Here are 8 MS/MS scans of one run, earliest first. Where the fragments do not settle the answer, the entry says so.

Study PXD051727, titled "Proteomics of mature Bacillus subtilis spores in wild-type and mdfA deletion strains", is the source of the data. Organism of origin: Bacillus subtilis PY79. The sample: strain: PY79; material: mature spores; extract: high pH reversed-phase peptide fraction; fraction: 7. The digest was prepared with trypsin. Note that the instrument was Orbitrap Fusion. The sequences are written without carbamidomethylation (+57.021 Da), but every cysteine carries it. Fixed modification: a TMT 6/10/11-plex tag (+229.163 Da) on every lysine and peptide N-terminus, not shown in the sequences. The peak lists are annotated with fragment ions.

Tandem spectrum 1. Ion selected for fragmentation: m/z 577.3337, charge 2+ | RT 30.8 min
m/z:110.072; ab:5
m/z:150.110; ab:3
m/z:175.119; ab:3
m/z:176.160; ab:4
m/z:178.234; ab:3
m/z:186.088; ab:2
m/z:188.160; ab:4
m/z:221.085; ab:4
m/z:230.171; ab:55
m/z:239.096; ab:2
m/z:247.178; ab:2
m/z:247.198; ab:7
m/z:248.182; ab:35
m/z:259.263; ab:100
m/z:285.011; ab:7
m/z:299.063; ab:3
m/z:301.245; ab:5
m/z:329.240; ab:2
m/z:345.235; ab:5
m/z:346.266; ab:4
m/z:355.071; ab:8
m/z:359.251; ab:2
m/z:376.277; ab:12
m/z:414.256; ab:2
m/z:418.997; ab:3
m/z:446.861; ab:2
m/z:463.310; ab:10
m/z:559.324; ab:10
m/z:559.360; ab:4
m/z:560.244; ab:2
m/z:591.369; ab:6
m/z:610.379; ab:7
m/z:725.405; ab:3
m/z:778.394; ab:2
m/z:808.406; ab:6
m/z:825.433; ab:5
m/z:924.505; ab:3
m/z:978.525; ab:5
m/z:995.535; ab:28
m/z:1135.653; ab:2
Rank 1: unassigned

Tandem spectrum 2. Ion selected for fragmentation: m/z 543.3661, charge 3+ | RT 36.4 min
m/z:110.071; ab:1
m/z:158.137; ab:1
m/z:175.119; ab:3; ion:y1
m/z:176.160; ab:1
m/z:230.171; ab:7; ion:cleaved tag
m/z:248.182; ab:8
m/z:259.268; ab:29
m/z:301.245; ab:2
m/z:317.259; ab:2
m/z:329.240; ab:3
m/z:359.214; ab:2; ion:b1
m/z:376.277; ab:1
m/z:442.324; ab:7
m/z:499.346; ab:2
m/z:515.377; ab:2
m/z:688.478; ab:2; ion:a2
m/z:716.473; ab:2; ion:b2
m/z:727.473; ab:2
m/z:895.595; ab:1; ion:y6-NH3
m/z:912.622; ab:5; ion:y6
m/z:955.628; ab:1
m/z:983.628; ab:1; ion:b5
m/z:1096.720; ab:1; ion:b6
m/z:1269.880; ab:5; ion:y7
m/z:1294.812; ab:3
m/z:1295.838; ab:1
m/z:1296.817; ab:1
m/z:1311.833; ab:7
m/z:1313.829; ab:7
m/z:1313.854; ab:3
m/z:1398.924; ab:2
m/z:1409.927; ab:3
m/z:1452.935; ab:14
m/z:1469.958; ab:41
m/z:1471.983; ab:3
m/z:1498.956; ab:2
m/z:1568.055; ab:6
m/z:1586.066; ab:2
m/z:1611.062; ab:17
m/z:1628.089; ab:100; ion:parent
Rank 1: EKPGILKR [85%]
Calculated monoisotopic mass: 1627.0753 Da; Precursor mass error: +0.7 ppm; Matched intensity: 42%

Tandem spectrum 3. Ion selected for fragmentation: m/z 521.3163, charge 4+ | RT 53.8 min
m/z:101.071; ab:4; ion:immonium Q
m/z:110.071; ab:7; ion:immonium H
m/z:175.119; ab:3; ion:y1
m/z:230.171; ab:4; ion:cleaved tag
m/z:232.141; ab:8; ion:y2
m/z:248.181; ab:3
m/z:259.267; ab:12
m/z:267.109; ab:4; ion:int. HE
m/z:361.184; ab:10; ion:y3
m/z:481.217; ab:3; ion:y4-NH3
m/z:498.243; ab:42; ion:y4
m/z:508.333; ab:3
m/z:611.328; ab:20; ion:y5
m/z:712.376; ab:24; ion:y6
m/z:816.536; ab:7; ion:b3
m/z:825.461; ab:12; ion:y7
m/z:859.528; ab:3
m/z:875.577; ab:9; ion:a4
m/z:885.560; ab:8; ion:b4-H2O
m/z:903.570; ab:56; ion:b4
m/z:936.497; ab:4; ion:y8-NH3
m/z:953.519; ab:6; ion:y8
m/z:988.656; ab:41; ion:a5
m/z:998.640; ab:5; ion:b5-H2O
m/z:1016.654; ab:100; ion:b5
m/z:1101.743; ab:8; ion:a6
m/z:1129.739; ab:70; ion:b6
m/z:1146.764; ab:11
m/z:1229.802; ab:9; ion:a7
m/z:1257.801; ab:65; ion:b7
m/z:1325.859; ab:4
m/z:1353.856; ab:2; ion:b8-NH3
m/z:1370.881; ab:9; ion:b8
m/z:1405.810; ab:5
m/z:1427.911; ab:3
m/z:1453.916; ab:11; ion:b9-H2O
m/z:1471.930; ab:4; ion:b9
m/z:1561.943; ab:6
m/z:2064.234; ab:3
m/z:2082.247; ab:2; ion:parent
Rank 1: KQTSIIQLTIHEGR [99%]
Calculated monoisotopic mass: 2081.2363 Da; Precursor mass error: -0.1 ppm; Matched intensity: 91%

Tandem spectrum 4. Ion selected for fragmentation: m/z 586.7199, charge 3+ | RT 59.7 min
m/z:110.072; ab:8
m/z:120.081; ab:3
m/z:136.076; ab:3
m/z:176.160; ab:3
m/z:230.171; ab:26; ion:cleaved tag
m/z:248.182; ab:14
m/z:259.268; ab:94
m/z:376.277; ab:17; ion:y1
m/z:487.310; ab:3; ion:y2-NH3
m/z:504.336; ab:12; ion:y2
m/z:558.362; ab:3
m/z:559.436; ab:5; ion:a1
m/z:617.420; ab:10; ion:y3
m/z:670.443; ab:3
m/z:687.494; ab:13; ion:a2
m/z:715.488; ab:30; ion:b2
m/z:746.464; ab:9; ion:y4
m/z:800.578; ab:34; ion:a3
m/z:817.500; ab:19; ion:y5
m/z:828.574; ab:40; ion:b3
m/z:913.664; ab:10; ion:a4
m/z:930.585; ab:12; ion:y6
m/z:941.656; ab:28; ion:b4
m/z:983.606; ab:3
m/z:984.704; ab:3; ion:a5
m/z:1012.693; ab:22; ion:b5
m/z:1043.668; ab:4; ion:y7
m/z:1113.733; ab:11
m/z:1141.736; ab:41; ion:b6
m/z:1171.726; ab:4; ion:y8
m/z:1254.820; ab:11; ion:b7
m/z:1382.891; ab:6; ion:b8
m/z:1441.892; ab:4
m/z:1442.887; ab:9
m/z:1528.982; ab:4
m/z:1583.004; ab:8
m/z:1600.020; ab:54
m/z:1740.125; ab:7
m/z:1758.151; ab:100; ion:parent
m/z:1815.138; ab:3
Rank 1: KQIIAELQK [99%]
Calculated monoisotopic mass: 1757.1383 Da; Precursor mass error: -0.3 ppm; Matched intensity: 66%

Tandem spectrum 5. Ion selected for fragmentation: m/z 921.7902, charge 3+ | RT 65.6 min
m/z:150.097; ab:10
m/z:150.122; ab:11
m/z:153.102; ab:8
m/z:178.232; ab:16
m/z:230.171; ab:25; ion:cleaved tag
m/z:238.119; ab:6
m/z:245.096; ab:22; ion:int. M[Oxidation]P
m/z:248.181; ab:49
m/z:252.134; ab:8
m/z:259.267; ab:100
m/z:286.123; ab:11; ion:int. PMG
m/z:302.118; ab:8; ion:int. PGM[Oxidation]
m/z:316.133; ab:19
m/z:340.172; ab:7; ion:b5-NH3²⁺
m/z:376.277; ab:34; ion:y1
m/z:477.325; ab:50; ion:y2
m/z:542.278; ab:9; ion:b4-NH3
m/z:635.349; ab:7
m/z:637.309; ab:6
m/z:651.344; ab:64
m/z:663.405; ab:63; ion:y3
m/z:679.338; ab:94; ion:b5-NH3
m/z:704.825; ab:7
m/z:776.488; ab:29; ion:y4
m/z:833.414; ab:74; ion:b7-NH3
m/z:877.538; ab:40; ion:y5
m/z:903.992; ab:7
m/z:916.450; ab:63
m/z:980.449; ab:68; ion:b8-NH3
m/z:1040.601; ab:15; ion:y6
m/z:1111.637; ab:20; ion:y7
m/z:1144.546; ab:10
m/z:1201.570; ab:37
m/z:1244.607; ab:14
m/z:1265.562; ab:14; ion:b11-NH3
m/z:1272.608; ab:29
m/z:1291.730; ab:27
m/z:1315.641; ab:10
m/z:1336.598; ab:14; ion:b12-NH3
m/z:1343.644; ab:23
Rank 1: ANSGHPGM[Oxidation]PMGAAPMAYTLWTK [65%] or ANSGHPGMPM[Oxidation]GAAPMAYTLWTK [20%] or ANSGHPGMPMGAAPM[Oxidation]AYTLWTK [5%]

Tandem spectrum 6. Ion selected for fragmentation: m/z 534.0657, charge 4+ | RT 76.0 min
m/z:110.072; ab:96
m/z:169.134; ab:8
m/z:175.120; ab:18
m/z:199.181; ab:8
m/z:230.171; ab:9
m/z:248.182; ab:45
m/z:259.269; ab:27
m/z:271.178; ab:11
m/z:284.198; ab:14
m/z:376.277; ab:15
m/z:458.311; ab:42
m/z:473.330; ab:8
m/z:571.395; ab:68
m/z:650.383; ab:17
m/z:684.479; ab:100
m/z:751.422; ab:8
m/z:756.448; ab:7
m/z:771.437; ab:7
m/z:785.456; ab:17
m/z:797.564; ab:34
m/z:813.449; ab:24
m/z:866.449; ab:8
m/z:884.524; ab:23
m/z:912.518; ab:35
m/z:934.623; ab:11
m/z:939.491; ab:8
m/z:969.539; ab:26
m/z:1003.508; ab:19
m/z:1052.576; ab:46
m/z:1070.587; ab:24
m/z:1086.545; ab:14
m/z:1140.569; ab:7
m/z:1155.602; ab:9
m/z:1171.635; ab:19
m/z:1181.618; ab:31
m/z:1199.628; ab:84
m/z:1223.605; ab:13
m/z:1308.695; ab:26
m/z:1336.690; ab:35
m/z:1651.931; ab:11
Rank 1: unassigned

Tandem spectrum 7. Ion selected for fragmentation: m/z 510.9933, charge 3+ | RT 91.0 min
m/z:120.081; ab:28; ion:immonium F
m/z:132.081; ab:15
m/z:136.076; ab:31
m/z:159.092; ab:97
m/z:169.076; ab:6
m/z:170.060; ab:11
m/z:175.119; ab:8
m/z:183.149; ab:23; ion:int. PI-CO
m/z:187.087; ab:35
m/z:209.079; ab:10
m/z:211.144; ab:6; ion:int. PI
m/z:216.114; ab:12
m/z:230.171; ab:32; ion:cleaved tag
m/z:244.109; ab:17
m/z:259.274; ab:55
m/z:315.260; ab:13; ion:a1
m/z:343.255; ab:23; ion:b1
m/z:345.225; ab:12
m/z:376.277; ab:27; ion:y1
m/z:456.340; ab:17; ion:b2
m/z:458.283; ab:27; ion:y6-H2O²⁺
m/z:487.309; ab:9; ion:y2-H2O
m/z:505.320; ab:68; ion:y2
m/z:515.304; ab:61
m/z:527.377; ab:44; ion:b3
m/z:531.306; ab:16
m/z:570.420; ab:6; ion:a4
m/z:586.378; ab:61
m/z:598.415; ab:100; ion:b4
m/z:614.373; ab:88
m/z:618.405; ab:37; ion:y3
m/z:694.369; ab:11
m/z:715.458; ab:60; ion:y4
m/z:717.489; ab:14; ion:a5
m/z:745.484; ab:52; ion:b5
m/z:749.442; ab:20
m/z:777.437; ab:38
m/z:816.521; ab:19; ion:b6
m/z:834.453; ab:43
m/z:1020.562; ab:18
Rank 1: LLAAFAPIEK [99%]
Calculated monoisotopic mass: 1529.9587 Da; Precursor mass error: -0.4 ppm; Matched intensity: 48%

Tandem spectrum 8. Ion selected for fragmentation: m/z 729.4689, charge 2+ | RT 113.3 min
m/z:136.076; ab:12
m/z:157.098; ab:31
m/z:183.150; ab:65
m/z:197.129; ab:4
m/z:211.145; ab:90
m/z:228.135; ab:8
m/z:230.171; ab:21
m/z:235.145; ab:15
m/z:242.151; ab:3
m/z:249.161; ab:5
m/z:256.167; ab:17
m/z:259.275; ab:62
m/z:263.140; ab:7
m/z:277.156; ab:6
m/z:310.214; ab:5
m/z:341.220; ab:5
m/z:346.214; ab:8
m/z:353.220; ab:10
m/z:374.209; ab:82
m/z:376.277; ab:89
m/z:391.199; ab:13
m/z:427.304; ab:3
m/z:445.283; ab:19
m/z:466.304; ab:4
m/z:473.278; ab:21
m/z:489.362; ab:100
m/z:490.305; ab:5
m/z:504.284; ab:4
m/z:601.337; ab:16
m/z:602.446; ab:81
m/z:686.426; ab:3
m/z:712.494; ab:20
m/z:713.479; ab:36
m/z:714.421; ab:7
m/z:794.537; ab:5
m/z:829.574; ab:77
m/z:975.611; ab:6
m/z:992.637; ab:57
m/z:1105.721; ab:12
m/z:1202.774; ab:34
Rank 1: none found